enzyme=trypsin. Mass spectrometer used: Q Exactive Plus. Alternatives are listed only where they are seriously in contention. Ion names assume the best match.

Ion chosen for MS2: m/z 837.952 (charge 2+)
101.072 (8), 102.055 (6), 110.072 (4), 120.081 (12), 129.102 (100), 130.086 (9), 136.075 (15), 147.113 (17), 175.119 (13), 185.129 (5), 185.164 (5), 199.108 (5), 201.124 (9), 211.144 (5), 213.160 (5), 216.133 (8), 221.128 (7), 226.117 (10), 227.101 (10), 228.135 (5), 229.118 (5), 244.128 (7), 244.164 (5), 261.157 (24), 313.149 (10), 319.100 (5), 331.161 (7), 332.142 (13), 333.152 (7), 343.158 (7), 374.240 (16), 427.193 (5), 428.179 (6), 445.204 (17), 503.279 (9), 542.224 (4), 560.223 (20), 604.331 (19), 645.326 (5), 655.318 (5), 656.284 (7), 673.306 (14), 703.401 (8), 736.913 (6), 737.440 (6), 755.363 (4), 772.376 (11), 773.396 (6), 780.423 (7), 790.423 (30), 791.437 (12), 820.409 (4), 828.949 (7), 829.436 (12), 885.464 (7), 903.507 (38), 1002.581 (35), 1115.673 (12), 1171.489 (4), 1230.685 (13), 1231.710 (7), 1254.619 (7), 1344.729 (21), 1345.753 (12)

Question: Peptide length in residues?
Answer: It has 15 residues.

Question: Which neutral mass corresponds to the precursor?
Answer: With 1.00728 as the proton mass, (m/z − 1.00728) × 2 = 1673.889 Da.

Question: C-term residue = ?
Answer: Lysine, i.e. K.

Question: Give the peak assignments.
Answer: 147.113: y1, 261.157: y2, 374.240: y3, 503.279: y4, 604.331: y5, 703.401: y6, 790.423: y7, 903.507: y8, 1002.581: y9, 1115.673: y10, 1230.685: y11, 1344.729: y12, 736.913: y13++, 780.423: y14++, 331.161: b3, 445.204: b4, 560.223: b5, 673.306: b6, 772.376: b7, 885.464: b8, 129.102: y1-H2O, 130.086: y1-NH3, 244.128: y2-NH3, 773.396: y7-NH3, 313.149: b3-H2O, 427.193: b4-H2O, 428.179: b4-NH3, 542.224: b5-H2O, 656.284: b6-NH3, 755.363: b7-NH3, 828.949: precursor-H2O++, 829.436: precursor-NH3++, 185.164: int(IV-CO), 201.124: int(LS), 213.160: int(IV), 216.133: int(SK), 228.135: int(LN), 229.118: int(DI), 343.158: int(NDI), 102.055: immonium E

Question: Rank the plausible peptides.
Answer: DSKNDIVLSVTELNK
Estimated probability: 0.99
Other candidates: n/a

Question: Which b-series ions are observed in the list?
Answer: b3, b4, b5, b6, b7 and b8.